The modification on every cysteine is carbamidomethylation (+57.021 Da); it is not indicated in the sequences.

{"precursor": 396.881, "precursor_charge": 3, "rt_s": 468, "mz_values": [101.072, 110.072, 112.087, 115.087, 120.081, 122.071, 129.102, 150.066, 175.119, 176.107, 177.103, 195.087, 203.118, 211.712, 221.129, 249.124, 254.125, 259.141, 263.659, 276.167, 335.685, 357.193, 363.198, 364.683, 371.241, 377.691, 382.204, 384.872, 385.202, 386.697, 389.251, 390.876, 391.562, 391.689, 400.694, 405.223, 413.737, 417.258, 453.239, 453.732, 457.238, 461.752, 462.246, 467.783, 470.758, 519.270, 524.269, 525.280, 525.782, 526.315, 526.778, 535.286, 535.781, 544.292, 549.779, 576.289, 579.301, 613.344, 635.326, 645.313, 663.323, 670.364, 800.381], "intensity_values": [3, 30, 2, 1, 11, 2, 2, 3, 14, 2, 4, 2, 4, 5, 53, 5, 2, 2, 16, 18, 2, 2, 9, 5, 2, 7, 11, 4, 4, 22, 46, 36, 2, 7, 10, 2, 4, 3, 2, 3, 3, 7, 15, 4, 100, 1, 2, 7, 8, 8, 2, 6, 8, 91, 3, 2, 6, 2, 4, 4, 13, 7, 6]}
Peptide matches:
1. TFNRGSHLTR 0.99
PTMs: none
Chemical formula: C50H81N19O15
Share of listed intensity explained: 81%
From protein: Zinc finger protein 460 (ZNF460, Q14592)
Protein's organism: Homo sapiens
Order not fixed by the main ion series: none
What each peak is: {"imm H": 110.072, "imm R-NH3": 112.087, "imm F": 120.081, "y1": 175.119, "a2": 221.129, "b2": 249.124, "y2-NH3": 259.141, "y4 2+": 263.659, "y2": 276.167, "y6 2+": 335.685, "y9 3+": 363.198, "y3-H2O": 371.241, "y3": 389.251, "prec-H2O 3+": 390.876, "b7-H2O 2+": 391.689, "b7 2+": 400.694, "y7-NH3 2+": 405.223, "y7 2+": 413.737, "b8 2+": 457.238, "y8-H2O 2+": 461.752, "y8-NH3 2+": 462.246, "y8 2+": 470.758, "b4": 519.270, "y4": 526.315, "y9-H2O 2+": 535.286, "y9-NH3 2+": 535.781, "y9 2+": 544.292, "b5": 576.289, "y5": 613.344, "a6": 635.326, "b6-H2O": 645.313, "b6": 663.323, "y6": 670.364, "b7": 800.381}

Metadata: The sample is from Homo sapiens. The sample: strain: U2OS; material: cells; method: Q Exactive HF; fraction: F6. Digestion enzyme: trypsin. The data were collected using HCD fragmentation.